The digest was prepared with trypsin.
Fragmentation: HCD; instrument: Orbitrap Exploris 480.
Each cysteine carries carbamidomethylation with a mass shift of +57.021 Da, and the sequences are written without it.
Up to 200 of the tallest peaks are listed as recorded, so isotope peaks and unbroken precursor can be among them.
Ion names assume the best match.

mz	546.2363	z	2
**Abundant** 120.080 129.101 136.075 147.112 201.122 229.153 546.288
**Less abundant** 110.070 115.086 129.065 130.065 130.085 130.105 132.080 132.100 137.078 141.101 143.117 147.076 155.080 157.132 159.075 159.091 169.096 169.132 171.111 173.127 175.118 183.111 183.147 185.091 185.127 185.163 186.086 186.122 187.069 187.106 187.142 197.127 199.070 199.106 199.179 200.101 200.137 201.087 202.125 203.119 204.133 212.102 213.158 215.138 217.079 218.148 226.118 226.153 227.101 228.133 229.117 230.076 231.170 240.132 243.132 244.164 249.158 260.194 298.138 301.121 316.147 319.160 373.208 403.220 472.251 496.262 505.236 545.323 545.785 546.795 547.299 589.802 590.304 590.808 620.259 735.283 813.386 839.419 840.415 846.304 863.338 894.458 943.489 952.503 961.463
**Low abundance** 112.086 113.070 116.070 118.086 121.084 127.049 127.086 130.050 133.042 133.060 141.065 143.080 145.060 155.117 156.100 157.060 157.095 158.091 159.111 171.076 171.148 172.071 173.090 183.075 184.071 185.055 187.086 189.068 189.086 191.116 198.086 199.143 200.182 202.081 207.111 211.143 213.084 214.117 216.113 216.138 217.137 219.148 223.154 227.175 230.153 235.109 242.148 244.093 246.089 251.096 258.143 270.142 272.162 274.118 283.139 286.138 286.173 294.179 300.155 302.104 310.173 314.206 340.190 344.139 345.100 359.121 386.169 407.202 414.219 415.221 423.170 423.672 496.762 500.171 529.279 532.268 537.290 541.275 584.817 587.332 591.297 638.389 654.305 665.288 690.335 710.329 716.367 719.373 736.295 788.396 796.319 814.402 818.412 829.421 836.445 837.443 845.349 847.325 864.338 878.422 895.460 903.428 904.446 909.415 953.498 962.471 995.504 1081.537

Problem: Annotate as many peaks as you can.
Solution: 147.11 = y1 +K, 204.13 = y2 +G, 319.16 = y3 +D, 505.24 = y4 +W, 620.26 = y5 +D, 735.28 = y6 +D, 863.34 = y7 +Q, 229.12 = b2 +DI, 129.10 = y1-H2O, 130.09 = y1-NH3, 186.12 = y2-H2O, 187.11 = y2-NH3, 845.35 = y7-H2O, 846.30 = y7-NH3, 423.17 = y7-H2O 2+, 201.12 = a2, 159.09 = imm W, 202.13 = a2 iso1, 423.67 = y7-H2O 2+ iso1, 864.34 = y7 iso1

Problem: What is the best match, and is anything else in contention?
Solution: DIQDDWDGK (0.99)

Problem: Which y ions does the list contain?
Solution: y1, y2, y3, y4, y5, y6 and y7.

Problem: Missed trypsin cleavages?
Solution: None present.